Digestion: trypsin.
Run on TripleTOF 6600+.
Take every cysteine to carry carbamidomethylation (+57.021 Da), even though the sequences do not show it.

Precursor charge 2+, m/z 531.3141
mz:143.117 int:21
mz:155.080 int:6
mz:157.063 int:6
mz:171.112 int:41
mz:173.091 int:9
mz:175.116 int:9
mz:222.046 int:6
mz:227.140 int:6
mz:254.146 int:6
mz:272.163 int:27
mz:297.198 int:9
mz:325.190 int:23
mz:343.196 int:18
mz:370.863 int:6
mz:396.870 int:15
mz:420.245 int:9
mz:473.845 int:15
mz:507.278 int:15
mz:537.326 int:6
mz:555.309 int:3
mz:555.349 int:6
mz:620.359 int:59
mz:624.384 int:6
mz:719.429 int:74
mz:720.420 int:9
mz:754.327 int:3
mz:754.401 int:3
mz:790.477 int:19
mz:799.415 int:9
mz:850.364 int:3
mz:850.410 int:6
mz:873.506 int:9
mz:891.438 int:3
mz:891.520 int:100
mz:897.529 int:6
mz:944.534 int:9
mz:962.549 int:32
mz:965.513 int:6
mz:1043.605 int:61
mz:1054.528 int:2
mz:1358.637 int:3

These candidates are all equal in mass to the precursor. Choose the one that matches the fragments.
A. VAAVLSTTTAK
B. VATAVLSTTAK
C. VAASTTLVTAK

Answer: B, VATAVLSTTAK. A count of matched b and y ions gives 4 for A, 12 for B and 3 for C.

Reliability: almost certain
Fragment annotation: 143.117 is a2, 155.080 is AT-H2O internal, 171.112 is b2, 173.091 is AT internal, 254.146 is y5++, 272.163 is b3, 325.190 is b4-H2O, 343.196 is b4, 420.245 is y4, 507.278 is y5, 555.349 is b6, 620.359 is y6, 719.429 is y7, 790.477 is y8, 873.506 is y9-H2O, 891.520 is y9, 944.534 is y10-H2O, 962.549 is y10